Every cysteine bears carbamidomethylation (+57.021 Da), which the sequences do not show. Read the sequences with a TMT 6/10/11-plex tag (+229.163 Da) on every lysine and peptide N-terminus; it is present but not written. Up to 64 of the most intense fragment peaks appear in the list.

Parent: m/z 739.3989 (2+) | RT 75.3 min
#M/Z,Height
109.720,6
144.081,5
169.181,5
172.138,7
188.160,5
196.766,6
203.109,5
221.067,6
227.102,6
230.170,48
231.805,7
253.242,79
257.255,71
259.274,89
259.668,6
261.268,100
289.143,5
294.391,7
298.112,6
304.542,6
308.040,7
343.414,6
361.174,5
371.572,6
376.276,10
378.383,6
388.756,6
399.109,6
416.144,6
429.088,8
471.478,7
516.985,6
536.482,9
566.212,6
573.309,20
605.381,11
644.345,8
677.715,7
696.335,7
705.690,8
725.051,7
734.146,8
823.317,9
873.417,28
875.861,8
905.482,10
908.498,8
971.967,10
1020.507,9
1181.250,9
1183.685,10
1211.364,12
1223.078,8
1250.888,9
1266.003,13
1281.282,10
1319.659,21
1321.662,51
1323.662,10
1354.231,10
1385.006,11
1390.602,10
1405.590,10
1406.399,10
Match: LDDANDAGTK (90%)
PTMs: only the fixed ones
Chemical formula: C56[13C]8H106N14[15N]2O23
Mass error: +0.4 ppm
Intensity explained: 15%
Source protein: DNA topoisomerase 2 (MGAL_10B066694, A0A8B6FY98)
Location: 472-481
Protein's organism: Mytilus galloprovincialis
Precursor neutral mass: 1476.783 Da
Labelled peaks:
mz,ion
230.17,tag ion
376.28,y(1)
573.31,b(3)
605.38,y(4)
644.35,b(4)
873.42,b(6)
905.48,y(7)
1020.51,y(8)

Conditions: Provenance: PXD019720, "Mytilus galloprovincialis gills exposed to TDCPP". Species: Mytilus galloprovincialis. Experimental condition: run type: fraction series; material: gills; mixed conditions: control, solvent control (acetone) and TDCPP 10 µg/L at 7 and 28 days; extract: high pH reversed-phase peptide fraction; fraction: fraction 1. The digestion used trypsin. MS used: LTQ Orbitrap Elite.